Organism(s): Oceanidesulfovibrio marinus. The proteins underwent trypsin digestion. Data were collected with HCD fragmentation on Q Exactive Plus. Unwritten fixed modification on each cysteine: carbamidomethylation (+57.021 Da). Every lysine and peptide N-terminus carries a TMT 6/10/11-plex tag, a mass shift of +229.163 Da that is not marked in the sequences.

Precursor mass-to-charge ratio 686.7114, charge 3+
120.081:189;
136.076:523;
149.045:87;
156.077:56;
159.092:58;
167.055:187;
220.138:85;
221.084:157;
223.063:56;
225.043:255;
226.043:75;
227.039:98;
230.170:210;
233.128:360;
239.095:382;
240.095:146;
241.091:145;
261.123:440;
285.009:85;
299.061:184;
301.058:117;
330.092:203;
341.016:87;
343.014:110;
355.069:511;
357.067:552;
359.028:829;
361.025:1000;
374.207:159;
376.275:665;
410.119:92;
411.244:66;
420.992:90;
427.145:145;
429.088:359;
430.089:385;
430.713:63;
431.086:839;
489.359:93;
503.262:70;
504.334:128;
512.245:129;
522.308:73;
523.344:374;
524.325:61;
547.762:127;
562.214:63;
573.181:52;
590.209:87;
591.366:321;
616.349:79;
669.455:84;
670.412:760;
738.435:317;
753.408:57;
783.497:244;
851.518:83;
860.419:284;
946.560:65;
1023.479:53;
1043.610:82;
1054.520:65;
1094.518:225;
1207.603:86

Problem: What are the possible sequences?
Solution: DTGIEDYALLFSQK
Probability: 99%

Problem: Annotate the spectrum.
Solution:
* 376.28 = y1
* 504.33 = y2
* 591.37 = y3
* 738.44 = y4
* 851.52 = y5
* 503.26 = b3
* 616.35 = b4
* 860.42 = b6
* 1023.48 = b7
* 1094.52 = b8
* 1207.60 = b9
* 120.08 = imm F
* 136.08 = imm Y
* 230.17 = cleaved tag

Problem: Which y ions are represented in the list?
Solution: y1, y2, y3, y4 and y5.